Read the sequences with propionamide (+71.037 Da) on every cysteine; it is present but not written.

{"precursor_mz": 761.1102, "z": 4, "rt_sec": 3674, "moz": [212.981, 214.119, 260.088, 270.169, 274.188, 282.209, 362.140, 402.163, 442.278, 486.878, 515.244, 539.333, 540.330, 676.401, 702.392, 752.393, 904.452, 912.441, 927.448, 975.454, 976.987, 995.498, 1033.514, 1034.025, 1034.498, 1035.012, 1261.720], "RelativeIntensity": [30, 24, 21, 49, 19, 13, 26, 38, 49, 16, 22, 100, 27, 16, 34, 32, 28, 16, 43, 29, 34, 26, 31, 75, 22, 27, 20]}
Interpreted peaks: 260.088 b3 | 270.169 y5^2 | 362.140 int. VDM[+15.9949] | 402.163 b5 | 442.278 y4 | 515.244 b6 | 539.333 y5 | 702.392 y6 | 904.452 y8 | 975.454 b10 | 1033.514 y9-18 | 1034.498 y9-17
Proposed sequence: SGDAAIVDM[+15.9949]VPGKPM[+15.9949]CVESFSDYPPLGR
ID confidence: very likely
Alternative assignments: n/a
Molecular formula: C131H205N33O44S3 | Precursor error: +4.5 ppm | Measured neutral mass: 3040.412 Da | Residues the ladder does not order: S1-D3, V7-V10, P11-F20, S21-D22, P25-R28

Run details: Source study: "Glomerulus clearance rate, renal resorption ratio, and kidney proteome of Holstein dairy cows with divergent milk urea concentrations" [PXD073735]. Source organism: Bos taurus. Conditions of this sample: strain: German Holstein; material: kidney cortex and medulla; medium: total mixed ration, 15% crude protein. Proteolysis: trypsin. MS instrument: Q Exactive HF.